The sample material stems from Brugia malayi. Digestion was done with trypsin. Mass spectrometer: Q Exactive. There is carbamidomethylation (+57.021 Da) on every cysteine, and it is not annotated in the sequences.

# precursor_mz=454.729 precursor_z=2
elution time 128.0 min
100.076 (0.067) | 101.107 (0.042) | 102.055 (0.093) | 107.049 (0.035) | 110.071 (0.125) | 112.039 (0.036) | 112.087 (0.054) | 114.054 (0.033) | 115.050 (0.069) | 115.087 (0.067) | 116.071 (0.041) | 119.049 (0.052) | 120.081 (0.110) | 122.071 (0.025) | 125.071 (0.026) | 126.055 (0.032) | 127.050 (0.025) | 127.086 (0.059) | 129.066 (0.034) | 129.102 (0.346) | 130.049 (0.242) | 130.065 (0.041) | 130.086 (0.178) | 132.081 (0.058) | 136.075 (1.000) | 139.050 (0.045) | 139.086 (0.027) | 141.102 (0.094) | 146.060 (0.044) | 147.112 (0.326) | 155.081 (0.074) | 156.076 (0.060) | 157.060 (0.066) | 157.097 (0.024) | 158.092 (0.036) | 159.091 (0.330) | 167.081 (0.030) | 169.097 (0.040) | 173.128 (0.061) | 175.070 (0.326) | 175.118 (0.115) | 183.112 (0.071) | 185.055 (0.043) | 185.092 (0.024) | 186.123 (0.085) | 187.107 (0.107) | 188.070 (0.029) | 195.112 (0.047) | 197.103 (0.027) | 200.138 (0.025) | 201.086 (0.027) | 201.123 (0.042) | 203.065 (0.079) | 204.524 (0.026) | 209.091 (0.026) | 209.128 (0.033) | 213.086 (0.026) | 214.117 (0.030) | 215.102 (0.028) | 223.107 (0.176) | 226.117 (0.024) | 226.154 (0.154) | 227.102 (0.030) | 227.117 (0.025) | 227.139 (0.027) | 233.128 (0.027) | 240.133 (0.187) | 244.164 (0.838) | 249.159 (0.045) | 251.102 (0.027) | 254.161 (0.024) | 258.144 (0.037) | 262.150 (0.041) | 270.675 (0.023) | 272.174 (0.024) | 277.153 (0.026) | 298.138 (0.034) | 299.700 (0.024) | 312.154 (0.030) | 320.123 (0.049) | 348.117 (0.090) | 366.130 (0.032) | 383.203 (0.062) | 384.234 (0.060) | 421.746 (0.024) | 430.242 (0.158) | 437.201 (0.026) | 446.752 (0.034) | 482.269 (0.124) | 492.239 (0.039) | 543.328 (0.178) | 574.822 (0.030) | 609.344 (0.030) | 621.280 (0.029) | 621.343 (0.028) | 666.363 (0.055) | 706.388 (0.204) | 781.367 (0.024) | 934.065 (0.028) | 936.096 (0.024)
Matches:
* DSYLWPK | 99%
Formula: C44H61N9O12
Calculated mass: 907.4440 Da
Matched intensity: 54%
Backbone bonds with an ion: 5 of 6
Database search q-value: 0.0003
Source protein: Ribokinase (Bm18203, A0A5S6PFE9)
Organism: Brugia malayi
Order not fixed by the main ion series: D1-S2
Fragment ions: 147.112: y1+, 244.164: y2+, 430.242: y3+, 543.328: y4+, 706.388: y5+, 203.065: b2+, 366.130: b3+, 129.102: y1-H2O+, 130.086: y1-NH3+, 226.154: y2-H2O+, 227.139: y2-NH3+, 185.055: b2-H2O+, 348.117: b3-H2O+, 175.070: a2+, 223.107: SY-CO internal, 249.159: YL-CO internal, 251.102: SY internal, 277.153: YL internal, 101.107: imm K, 136.075: imm Y, 159.091: imm W